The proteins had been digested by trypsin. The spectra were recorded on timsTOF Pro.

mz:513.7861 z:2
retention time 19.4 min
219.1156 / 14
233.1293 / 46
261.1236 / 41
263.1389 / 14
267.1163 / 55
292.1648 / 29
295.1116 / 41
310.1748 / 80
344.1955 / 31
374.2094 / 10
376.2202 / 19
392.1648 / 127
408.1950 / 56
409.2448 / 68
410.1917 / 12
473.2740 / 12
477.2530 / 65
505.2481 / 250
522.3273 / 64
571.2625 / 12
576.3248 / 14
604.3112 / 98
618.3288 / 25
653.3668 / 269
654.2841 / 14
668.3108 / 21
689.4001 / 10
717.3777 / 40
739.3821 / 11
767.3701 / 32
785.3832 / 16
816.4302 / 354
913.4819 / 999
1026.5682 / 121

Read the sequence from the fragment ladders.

Converting the precursor at m/z 513.7861 (2+) to neutral mass gives 1025.558 Da.

The y-ion series, read from the C-terminus, with a start of 19.018 (water plus a proton):
y2 310.1748: +291.1570 = possibly K + Y
y3 409.2448: +99.0700 = V
y4 522.3273: +113.0825 = L/I
y5 653.3668: +131.0395 = M
y6 816.4302: +163.0634 = Y
y7 913.4819: +97.0517 = P
Last y ion to whole peptide (MH+): 113.08 = L/I

b series | from N-terminus | start H+ (1.007):
b? 374.2094: +373.2021 = a gap, not read here
b? 505.2481: +131.0387 = M
b? 618.3288: +113.0807 = L/I
Step from the last b ion to MH+ less water: 390.23 = a gap, not read here

Reading, N- to C-terminus: LPYMLV(291.1570 Da) (unresolved stretches are given as masses). Read L as L or I.

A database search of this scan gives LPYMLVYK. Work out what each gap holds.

- YK: calculated 291.158, observed 291.1570
Peptide mass: 1025.562 Da (calculated).

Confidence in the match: confident, 99%
Peak assignments: 913.4819 = y7 | 816.4302 = y6 | 653.3668 = y5 | 505.2481 = b4 | 392.1648 = int PYM | 1026.5682 = p | 604.3112 = int PYMLV | 310.1748 = y2 | 409.2448 = y3 | 477.2530 = a4 | 522.3273 = y4 | 408.1950 = int YML | 267.1163 = int YM-CO | 233.1293 = int PY-CO | 295.1116 = int YM | 261.1236 = int PY | 292.1648 = y2-H2O | 618.3288 = b5 | 376.2202 = int LVY | 263.1389 = int VY | 374.2094 = b3